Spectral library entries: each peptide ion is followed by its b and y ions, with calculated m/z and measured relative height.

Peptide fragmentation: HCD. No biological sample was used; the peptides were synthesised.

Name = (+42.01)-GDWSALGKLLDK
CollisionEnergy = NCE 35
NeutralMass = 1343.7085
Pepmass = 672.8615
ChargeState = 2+
* 147.113 -> 58 = y1
* 215.066 -> 22 = b2
* 262.140 -> 55 = y2
* 375.224 -> 39 = y3
* 401.146 -> 57 = b3
* 429.211 -> 4 = b8^2
* 429.276 -> 5 = y8^2
* 472.792 -> 16 = y9^2
* 488.178 -> 39 = b4
* 488.308 -> 44 = y4
* 559.215 -> 13 = b5
* 565.832 -> 31 = y10^2
* 616.403 -> 14 = y5
* 673.424 -> 100 = y6
* 786.508 -> 71 = y7
* 857.545 -> 72 = y8
* 944.578 -> 91 = y9
* 970.499 -> 16 = b9
* 1083.583 -> 9 = b10
* 1130.657 -> 6 = y10
* 1198.610 -> 8 = b11
END

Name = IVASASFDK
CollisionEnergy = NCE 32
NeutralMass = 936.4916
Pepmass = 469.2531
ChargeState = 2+
* 147.113 -> 7 = y1
* 213.160 -> 35 = b2
* 262.140 -> 19 = y2
* 284.197 -> 3 = b3
* 409.208 -> 14 = y3
* 496.240 -> 18 = y4
* 567.277 -> 12 = y5
* 654.309 -> 22 = y6
* 725.346 -> 100 = y7
* 824.415 -> 20 = y8
END

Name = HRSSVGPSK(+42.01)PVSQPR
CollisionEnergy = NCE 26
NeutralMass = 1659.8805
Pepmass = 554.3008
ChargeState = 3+
* 272.172 -> 2 = y2
* 312.664 -> 2 = b6^2
* 342.195 -> 35 = y6^2
* 361.191 -> 5 = b7^2
* 404.707 -> 4 = b8^2
* 427.248 -> 4 = y7^2
* 487.262 -> 11 = y4
* 489.759 -> 53 = b9^2
* 519.291 -> 6 = y9^2
* 538.286 -> 4 = b10^2
* 547.801 -> 4 = y10^2
* 567.300 -> 5 = b5
* 586.331 -> 6 = y5
* 587.820 -> 4 = b11^2
* 624.321 -> 11 = b6
* 683.383 -> 100 = y6
* 695.365 -> 2 = b13^2
* 808.406 -> 7 = b8
* 853.489 -> 3 = y7
* 940.521 -> 3 = y8
* 978.512 -> 17 = b9
END

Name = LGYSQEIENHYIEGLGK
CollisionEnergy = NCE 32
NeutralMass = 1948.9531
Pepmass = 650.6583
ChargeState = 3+
* 147.113 -> 19 = y1
* 171.113 -> 36 = b2
* 204.134 -> 78 = y2
* 317.218 -> 11 = y3
* 334.176 -> 12 = b3
* 374.240 -> 56 = y4
* 421.208 -> 6 = b4
* 458.748 -> 8 = y8^2
* 503.282 -> 43 = y5
* 515.769 -> 12 = y9^2
* 580.291 -> 14 = y10^2
* 616.366 -> 30 = y6
* 636.833 -> 34 = y11^2
* 678.309 -> 4 = b6
* 701.354 -> 29 = y12^2
* 765.383 -> 23 = y13^2
* 779.430 -> 42 = y7
* 808.899 -> 100 = y14^2
* 890.431 -> 31 = y15^2
* 902.431 -> 4 = b16^2
* 916.489 -> 23 = y8
* 918.942 -> 62 = y16^2
* 1030.532 -> 25 = y9
* 1159.574 -> 37 = y10
* 1272.658 -> 24 = y11
* 1334.601 -> 7 = b11
* 1401.701 -> 16 = y12
* 1633.749 -> 6 = b14
END

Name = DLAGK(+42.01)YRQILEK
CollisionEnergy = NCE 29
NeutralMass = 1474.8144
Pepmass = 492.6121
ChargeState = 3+
* 147.113 -> 4 = y1
* 229.118 -> 11 = b2
* 276.155 -> 4 = y2
* 389.239 -> 2 = y3
* 475.277 -> 2 = y7^2
* 560.330 -> 2 = y8^2
* 588.840 -> 29 = y9^2
* 624.359 -> 100 = y10^2
* 680.901 -> 1 = y11^2
* 1119.652 -> 1 = y8
END